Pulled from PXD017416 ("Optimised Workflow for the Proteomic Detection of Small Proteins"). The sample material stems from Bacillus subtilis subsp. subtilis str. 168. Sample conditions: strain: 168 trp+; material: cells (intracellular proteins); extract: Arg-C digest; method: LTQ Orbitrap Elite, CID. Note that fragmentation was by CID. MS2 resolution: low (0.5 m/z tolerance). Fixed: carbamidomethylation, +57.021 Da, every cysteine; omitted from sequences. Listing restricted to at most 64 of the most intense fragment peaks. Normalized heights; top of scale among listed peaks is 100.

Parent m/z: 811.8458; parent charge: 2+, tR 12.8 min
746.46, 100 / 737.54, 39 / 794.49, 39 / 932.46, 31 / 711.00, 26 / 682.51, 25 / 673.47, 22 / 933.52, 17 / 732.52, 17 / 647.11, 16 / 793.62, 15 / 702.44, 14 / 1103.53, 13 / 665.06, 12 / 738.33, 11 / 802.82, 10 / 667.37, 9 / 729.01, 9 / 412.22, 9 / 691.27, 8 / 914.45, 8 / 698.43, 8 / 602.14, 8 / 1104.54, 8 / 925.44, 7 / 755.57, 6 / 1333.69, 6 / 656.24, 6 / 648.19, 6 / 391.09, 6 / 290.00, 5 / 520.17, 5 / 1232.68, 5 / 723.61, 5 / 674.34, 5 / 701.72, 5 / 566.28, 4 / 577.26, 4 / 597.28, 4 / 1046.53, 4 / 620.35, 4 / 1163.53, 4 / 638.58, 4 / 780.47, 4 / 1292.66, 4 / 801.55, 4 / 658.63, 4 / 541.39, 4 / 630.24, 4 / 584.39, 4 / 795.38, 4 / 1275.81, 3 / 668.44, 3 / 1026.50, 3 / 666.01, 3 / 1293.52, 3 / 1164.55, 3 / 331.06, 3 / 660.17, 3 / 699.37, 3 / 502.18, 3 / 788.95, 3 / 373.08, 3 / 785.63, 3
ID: CETEGNPHTHEAGAL, 0.99
Modified residues: only the fixed ones; Formula: C65H99N21O26S; Monoisotopic mass: 1621.6791 Da; Matched intensity: 61%; Cleavages seen: 12 of 14; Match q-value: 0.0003; From protein: Peptidyl-prolyl cis-trans isomerase B (ppiB, P35137); Peptide ends: one end was not made by the enzyme; Residues whose order the peaks leave open: C1-E2, P7-H8
Matched peaks:
- b_14(2+), 746.46
- b_14-H2O(2+), 737.54
- y_9, 932.46
- b_13(2+), 711.00
- b_12(2+), 682.51
- y_9 iso1, 933.52
- b_11(2+), 647.11
- y_11, 1103.53
- precursor-H2O(2+), 802.82
- y_13(2+), 667.37
- b_6, 691.27
- y_9-H2O, 914.45
- y_7, 698.43
- y_11 iso1, 1104.54
- b_8, 925.44
- y_13, 1333.69
- b_3, 391.09
- b_2, 290.00
- b_4, 520.17
- y_12, 1232.68
- b_5, 577.26
- y_6, 597.28
- y_10, 1046.53
- b_10, 1163.53
- b_11, 1292.66
- b_9, 1026.50
- b_11 iso1, 1293.52
- b_10 iso1, 1164.55
- y_7 iso1, 699.37
- b_4-H2O, 502.18
- b_3-H2O, 373.08